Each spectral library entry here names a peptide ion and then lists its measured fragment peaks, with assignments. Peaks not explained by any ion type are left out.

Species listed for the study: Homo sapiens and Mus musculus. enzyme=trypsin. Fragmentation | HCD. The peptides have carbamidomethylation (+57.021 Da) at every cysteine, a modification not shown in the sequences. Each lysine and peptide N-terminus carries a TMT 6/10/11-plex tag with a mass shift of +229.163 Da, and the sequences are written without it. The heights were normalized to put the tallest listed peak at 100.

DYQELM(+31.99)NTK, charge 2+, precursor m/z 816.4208
1. m=230.17 i=100 = whole tag
2. m=345.20 i=45 = b1
3. m=376.28 i=23 = y1
4. m=477.32 i=8 = y2
5. m=480.26 i=8 = a2
6. m=508.26 i=11 = b2
7. m=591.37 i=7 = y3
8. m=636.32 i=13 = b3
9. m=737.37 i=8 = y4-NH3
10. m=754.39 i=10 = y4
11. m=765.36 i=20 = b4
12. m=867.48 i=9 = y5
13. m=878.44 i=7 = b5
14. m=1041.47 i=8 = b6
How sure: 0.90

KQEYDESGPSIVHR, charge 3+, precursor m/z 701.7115
1. m=110.07 i=42 = immonium H
2. m=158.09 i=12 = y1-NH3
3. m=175.12 i=92 = y1
4. m=230.17 i=100 = whole tag
5. m=237.13 i=18 = int VH
6. m=294.22 i=15 = b1(2+)
7. m=295.15 i=29 = y2-NH3
8. m=312.18 i=20 = y2
9. m=358.25 i=15 = b2(2+)
10. m=411.25 i=19 = y3
11. m=422.77 i=32 = b3(2+)
12. m=504.30 i=13 = b4(2+)
13. m=561.81 i=99 = b5(2+)
14. m=611.36 i=11 = y5
15. m=626.33 i=41 = b6(2+)
16. m=669.85 i=46 = b7(2+)
17. m=698.36 i=36 = b8(2+)
18. m=708.41 i=18 = y6
19. m=765.43 i=28 = y7
20. m=781.40 i=46 = b10-H2O(2+)
21. m=790.40 i=43 = b10(2+)
22. m=852.46 i=34 = y8
23. m=896.47 i=13 = b12(2+)
24. m=963.49 i=14 = y9-H2O
25. m=964.49 i=25 = y9-NH3
26. m=981.51 i=41 = y9
27. m=1096.54 i=11 = y10
28. m=1259.61 i=13 = y11
How sure: 0.99

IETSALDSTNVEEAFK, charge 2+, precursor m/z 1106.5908
1. m=230.17 i=100 = whole tag
2. m=315.26 i=25 = a1
3. m=343.25 i=26 = b1
4. m=376.28 i=46 = y1
5. m=444.30 i=8 = a2
6. m=472.30 i=34 = b2
7. m=523.34 i=34 = y2
8. m=545.35 i=7 = a3
9. m=573.34 i=14 = b3
10. m=594.38 i=29 = y3
11. m=632.38 i=5 = a4
12. m=642.36 i=6 = b4-H2O
13. m=660.38 i=24 = b4
14. m=703.42 i=8 = a5
15. m=713.40 i=6 = b5-H2O
16. m=723.42 i=20 = y4
17. m=731.41 i=32 = b5
18. m=844.50 i=14 = b6
19. m=852.47 i=21 = y5
20. m=951.53 i=6 = y6
21. m=959.52 i=40 = b7
22. m=1046.55 i=11 = b8
23. m=1065.58 i=10 = y7
24. m=1097.59 i=8 = precursor-H2O(2+)
25. m=1098.08 i=8 = precursor-NH3(2+)
26. m=1166.62 i=6 = y8
27. m=1253.65 i=20 = y9
28. m=1261.65 i=12 = b10
29. m=1360.71 i=6 = b11
30. m=1481.77 i=9 = y11
31. m=1489.76 i=7 = b12
32. m=1618.79 i=9 = b13
How sure: 0.99

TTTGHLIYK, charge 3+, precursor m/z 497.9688
1. m=110.07 i=57 = immonium H
2. m=136.08 i=2 = immonium Y
3. m=230.17 i=26 = whole tag
4. m=331.22 i=4 = b1
5. m=364.20 i=53 = b5(2+)
6. m=376.27 i=34 = y1
7. m=420.74 i=9 = b6(2+)
8. m=432.27 i=5 = b2
9. m=505.32 i=3 = a3
10. m=515.30 i=3 = b3-H2O
11. m=533.31 i=13 = b3
12. m=539.34 i=68 = y2
13. m=562.34 i=6 = a4
14. m=572.32 i=6 = b4-H2O
15. m=590.33 i=100 = b4
16. m=652.42 i=43 = y3
17. m=699.40 i=10 = a5
18. m=727.39 i=19 = b5
19. m=765.50 i=12 = y4
20. m=840.48 i=4 = b6
How sure: 0.99

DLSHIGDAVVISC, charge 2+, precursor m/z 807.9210
1. m=110.07 i=4 = immonium H
2. m=179.05 i=11 = y1
3. m=230.17 i=9 = whole tag
4. m=266.08 i=17 = y2
5. m=345.20 i=4 = b1
6. m=426.74 i=7 = b6(2+)
7. m=458.28 i=3 = b2
8. m=484.26 i=98 = b7(2+)
9. m=510.77 i=3 = b8-H2O(2+)
10. m=519.77 i=100 = b8(2+)
11. m=545.31 i=10 = b3
12. m=569.31 i=28 = b9(2+)
13. m=618.84 i=5 = b10(2+)
14. m=654.38 i=4 = a4
15. m=682.37 i=22 = b4
16. m=795.45 i=5 = b5
17. m=967.50 i=9 = b7
18. m=1038.54 i=6 = b8
19. m=1137.61 i=6 = b9
How sure: 0.99

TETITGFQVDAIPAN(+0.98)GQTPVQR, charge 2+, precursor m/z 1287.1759
1. m=175.12 i=11 = y1
2. m=230.17 i=17 = whole tag
3. m=286.15 i=6 = y2-NH3
4. m=303.22 i=4 = a1
5. m=331.22 i=9 = b1
6. m=432.27 i=6 = a2
7. m=460.26 i=20 = b2
8. m=482.27 i=10 = y4-NH3
9. m=499.30 i=13 = y4
10. m=533.31 i=8 = a3
11. m=543.29 i=4 = b3-H2O
12. m=561.31 i=32 = b3
13. m=646.39 i=7 = a4
14. m=656.38 i=4 = b4-H2O
15. m=674.39 i=22 = b4
16. m=768.40 i=4 = y7-NH3
17. m=775.44 i=13 = b5
18. m=785.43 i=100 = y7
19. m=832.46 i=13 = b6
20. m=882.44 i=4 = y8-H2O
21. m=900.45 i=15 = y8
22. m=951.53 i=7 = a7
23. m=979.53 i=11 = b7
24. m=1051.52 i=5 = y10-NH3
25. m=1068.54 i=21 = y10
26. m=1107.58 i=12 = b8
27. m=1206.66 i=6 = b9
28. m=1252.66 i=14 = y12
29. m=1321.68 i=17 = b10
30. m=1392.72 i=10 = b11
31. m=1393.72 i=11 = b11 13C
32. m=1505.79 i=5 = b12
How sure: 0.99